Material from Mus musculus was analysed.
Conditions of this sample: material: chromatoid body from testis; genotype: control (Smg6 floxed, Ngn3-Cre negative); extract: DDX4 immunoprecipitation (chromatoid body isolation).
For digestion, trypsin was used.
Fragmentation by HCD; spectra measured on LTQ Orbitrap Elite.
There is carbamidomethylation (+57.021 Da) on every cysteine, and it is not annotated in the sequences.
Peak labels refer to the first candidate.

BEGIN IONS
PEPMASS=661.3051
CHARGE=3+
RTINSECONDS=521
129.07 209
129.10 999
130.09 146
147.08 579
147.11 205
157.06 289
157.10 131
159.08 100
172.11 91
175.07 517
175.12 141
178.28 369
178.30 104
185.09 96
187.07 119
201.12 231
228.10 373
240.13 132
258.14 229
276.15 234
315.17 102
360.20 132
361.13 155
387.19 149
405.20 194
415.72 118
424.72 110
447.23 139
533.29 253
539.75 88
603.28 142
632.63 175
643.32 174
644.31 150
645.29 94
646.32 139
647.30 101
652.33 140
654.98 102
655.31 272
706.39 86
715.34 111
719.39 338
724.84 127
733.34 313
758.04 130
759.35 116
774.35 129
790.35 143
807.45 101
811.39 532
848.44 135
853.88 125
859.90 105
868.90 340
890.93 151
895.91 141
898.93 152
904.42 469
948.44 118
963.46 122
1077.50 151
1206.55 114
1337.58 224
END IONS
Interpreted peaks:
- y1, 147.11
- y2, 276.15
- y3, 405.20
- y4, 533.29
- y6, 719.39
- y6^2+, 360.20
- y7, 848.44
- y7^2+, 424.72
- y8, 963.46
- y9, 1077.50
- y10, 1206.55
- y11, 1337.58
- y12^2+, 733.34
- y14^2+, 811.39
- y15^2+, 868.90
- y16^2+, 904.42
- y16^3+, 603.28
- b2, 175.07
- b4, 361.13
- b16^2+, 853.88
- y1-H2O, 129.10
- y1-NH3, 130.09
- y2-H2O, 258.14
- y3-H2O, 387.19
- y7-H2O^2+, 415.72
- y12-NH3^2+, 724.84
- y15-H2O^2+, 859.90
- y16-NH3^2+, 895.91
- b2-H2O, 157.06
- b3-H2O, 228.10
- a2, 147.08
- int(GV), 157.10
- int(SA), 159.08
- int(AN[+0.9840]), 187.07
Top hit: SSAN[+0.9840]GVKMENDESVKEEK
Confidence: almost certain, 99%
Also possible: none
Modifications: deamidation on N4
Chemical formula: C79H132N22O35S
Calculated monoisotopic mass: 1980.8946 Da
Error: -0.6 ppm
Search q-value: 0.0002
From protein: Myelin expression factor 2 (Myef2, Q8C854)
Protein positions: 38-55
Organism: Mus musculus
Neutral mass: 1980.893 Da